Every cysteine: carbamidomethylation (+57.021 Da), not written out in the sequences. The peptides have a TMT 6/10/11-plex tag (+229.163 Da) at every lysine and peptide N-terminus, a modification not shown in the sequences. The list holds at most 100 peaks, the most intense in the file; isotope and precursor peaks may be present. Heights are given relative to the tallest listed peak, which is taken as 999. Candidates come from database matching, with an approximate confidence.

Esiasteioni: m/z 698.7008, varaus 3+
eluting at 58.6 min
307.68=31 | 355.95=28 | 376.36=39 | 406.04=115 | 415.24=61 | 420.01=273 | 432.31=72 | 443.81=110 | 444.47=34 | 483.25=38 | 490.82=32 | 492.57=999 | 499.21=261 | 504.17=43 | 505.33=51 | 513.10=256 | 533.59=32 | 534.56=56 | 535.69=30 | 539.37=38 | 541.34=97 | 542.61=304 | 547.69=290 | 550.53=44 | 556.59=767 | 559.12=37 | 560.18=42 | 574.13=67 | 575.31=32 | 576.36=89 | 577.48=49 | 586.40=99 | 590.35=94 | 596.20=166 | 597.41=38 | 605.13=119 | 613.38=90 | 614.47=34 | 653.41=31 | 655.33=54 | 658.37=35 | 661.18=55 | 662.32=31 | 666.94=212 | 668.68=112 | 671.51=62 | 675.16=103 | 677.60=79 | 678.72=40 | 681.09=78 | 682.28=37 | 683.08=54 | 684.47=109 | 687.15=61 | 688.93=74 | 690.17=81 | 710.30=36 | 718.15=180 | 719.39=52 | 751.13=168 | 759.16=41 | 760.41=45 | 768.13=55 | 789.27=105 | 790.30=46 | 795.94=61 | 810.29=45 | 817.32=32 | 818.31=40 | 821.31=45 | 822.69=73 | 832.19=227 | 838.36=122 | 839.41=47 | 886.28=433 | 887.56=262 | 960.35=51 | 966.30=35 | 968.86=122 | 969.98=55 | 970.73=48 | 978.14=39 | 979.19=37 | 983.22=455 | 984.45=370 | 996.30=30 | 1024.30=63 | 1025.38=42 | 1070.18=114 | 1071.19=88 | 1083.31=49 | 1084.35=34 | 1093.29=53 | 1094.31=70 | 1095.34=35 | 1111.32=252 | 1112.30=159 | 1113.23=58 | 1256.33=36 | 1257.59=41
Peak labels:
b5^2: 420.01
y8^2: 443.81
y9^2: 492.57
b6^2: 513.10
b7^2: 556.59
y4: 560.18
b8^2: 605.13
b3: 613.38
b3 iso1: 614.47
y5: 661.18
y5 iso1: 662.32
b4: 710.30
y6: 718.15
y7: 789.27
y7 iso1: 790.30
b13^2: 832.19
b5: 838.36
b5 iso1: 839.41
y8: 886.28
y9: 983.22
b6: 1024.30
b6 iso1: 1025.38
y10: 1070.18
y10 iso1: 1071.19
b7: 1111.32
b7 iso1: 1112.30
y11: 1256.33
Match: RVQPQWSPPAGTQPCR, probability 99%
Mods: only the fixed ones
Formula: C88[13C]4H145N28[15N]O25S
Calculated monoisotopic mass: 2093.0792 Da
Precursor mass error: +0.7 ppm
Share of listed intensity explained: 48%
From protein: Cysteine--tRNA ligase, cytoplasmic (CARS1, P49589)
Species: Homo sapiens

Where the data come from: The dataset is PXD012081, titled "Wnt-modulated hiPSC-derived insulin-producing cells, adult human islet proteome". Taxonomy: Homo sapiens. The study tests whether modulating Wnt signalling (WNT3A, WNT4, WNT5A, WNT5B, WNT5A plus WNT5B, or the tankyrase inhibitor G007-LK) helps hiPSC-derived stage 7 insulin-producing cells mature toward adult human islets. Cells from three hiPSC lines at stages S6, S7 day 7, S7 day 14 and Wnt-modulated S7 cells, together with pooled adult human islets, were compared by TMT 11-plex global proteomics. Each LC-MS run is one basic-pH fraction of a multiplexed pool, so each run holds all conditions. Sample conditions: run type: fraction series; material: hiPSC-derived pancreatic endocrine cells and adult pancreatic islets (mixed in TMT pool); extract: basic pH reversed-phase peptide fraction. Peptides were produced with trypsin as the protease. Instrument and fragmentation method: Orbitrap Fusion, CID. Expect fragment mass errors of up to 0.5 m/z.